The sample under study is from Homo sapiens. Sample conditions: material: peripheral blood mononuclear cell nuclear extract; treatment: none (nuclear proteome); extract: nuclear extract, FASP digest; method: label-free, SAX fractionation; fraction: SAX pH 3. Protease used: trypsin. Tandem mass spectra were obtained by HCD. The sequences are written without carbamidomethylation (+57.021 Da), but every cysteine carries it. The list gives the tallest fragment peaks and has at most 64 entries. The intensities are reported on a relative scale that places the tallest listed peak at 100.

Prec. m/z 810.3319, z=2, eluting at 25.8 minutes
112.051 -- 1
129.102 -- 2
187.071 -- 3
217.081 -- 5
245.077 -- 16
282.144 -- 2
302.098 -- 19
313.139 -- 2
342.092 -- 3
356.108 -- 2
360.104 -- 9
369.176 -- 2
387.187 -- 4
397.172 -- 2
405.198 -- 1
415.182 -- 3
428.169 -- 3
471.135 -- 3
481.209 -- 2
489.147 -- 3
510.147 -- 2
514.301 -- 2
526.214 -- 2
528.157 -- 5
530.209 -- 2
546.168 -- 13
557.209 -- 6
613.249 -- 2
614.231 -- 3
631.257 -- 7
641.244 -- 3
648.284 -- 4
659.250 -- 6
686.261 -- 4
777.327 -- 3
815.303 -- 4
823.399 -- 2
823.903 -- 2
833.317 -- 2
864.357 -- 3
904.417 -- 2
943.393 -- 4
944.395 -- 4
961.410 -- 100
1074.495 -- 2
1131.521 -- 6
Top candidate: DEDEGIPSENEEEK
Certainty: confident, 99%
Elemental formula: C64H98N16O33; Monoisotopic mass: 1618.6482 Da; Intensity explained: 85%
Ion assignments: 129.10 = y1-H2O+, 187.07 = int. EG, 217.08 = a2+, 245.08 = b2+, 302.10 = int. DEG, 342.09 = b3-H2O+, 360.10 = b3+, 387.19 = y3-H2O+, 405.20 = y3+, 415.18 = int. DEGI, 471.14 = b4-H2O+, 481.21 = y8++, 489.15 = b4+, 528.16 = b5-H2O+, 546.17 = b5+, 631.26 = y5-NH3+, 641.24 = b6-H2O+, 648.28 = y5+, 659.25 = b6+, 686.26 = int. PSENEE, 777.33 = y6+, 864.36 = y7+, 943.39 = y8-H2O+, 944.40 = y8-H2O+ 13C, 961.41 = y8+, 1074.50 = y9+, 1131.52 = y10+